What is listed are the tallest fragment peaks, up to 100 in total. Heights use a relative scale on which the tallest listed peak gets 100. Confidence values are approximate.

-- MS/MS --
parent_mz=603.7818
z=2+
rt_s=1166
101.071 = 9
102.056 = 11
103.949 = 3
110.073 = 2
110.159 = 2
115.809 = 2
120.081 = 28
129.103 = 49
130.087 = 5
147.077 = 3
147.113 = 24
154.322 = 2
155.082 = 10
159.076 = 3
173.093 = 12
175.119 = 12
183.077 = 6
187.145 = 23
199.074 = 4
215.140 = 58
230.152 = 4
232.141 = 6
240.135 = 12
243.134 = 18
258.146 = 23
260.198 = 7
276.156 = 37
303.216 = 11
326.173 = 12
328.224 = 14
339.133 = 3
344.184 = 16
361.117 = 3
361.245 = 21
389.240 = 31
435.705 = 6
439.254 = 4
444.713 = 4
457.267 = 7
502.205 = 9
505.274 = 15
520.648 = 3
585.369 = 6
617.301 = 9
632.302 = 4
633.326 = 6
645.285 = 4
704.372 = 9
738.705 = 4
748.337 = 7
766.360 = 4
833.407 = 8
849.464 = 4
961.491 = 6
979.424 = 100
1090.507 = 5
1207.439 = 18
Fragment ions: 175.119 is y1; 617.301 is y6; 101.071 is imm Q; 748.337 is y7; 232.141 is y2; 159.076 is b2
What it could be:
1) TGTAQMAQADGR (90%)
Molecular formula: C46H79N17O19S | Explained intensity: 6% | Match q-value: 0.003 | Observed mass: 1205.549 Da | Residues the ladder does not order: T1-G2, T3-Q5, A7-D10

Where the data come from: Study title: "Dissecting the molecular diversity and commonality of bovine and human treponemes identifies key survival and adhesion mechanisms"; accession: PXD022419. Experimental condition: material: cell pellet. Protease used: trypsin. Instrument | Q Exactive.